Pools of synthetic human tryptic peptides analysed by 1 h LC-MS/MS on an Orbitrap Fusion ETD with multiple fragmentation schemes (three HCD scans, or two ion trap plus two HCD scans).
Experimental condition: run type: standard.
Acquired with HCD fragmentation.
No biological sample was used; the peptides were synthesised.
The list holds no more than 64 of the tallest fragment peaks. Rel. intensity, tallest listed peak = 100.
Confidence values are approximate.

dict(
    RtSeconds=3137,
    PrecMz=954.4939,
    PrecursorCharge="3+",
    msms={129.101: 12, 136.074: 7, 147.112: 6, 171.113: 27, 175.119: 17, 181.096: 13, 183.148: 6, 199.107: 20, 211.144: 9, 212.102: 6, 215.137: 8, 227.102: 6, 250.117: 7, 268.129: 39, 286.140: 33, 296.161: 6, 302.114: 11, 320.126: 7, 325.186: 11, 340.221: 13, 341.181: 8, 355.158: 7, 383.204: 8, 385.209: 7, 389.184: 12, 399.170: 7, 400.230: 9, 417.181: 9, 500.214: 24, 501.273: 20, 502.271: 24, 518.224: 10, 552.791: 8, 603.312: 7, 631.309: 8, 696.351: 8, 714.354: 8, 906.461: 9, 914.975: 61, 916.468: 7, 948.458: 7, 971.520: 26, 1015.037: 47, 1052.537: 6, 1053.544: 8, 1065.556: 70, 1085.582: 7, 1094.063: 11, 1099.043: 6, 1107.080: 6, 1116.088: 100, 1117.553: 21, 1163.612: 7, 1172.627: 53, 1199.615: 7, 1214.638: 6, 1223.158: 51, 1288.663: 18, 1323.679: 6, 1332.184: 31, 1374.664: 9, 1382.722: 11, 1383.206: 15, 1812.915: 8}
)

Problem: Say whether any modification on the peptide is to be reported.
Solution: Yes - carbamidomethylation on C22.

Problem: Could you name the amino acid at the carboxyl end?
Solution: Arginine [R].

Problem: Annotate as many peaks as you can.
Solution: 175.119 is y1 +R | 400.230 is y3 +PQ | 948.458 is y7 | 552.791 is y8++ +R | 696.351 is y11++ +SAE | 914.975 is y15++ | 971.520 is y16++ +L | 1015.037 is y17++ +S | 1065.556 is y18++ +T | 1116.088 is y19++ +T | 1172.627 is y20++ +L | 1223.158 is y21++ +T | 1288.663 is y22++ +M | 1332.184 is y23++ +S | 1382.722 is y24++ +T | 199.107 is b2 +PT | 286.140 is b3 +S | 417.181 is b4 +M | 518.224 is b5 +T | 631.309 is b6 +L | 383.204 is y3-NH3 | 1374.664 is y11-NH3 | 906.461 is y15-NH3++ | 1107.080 is y19-H2O++ | 1163.612 is y20-H2O++ | 1214.638 is y21-NH3++ | 1323.679 is y23-NH3++ | 181.096 is b2-H2O | 268.129 is b3-H2O | 399.170 is b4-H2O | 500.214 is b5-H2O | 714.354 is b7-H2O | 171.113 is a2 | 389.184 is a4 | 183.148 is int. LP-CO | 211.144 is int. LP | 212.102 is int. PN | 215.137 is int. TL | 302.114 is int. TSM-H2O | 320.126 is int. TSM | 325.186 is int. LPN

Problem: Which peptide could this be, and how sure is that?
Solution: PTSMTLTTSLPNLLSAERLQFC[Carbamidomethyl]PQR, probability 99%

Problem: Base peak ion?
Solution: m/z 1116.088, ion y19++, the last 19 residues (TTSLPNLLSAERLQFCPQR), charge 2+.

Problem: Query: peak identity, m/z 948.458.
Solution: m/z 948.458 corresponds to y7, i.e. the last 7 residues (LQFCPQR), charge 1+.

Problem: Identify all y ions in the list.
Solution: y1, y3, y7, y8, y11, y15, y16, y17, y18, y19, y20, y21, y22, y23 and y24.

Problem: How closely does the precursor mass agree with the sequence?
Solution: m/z calculated: 954.4931. Resulting error: +0.8 ppm.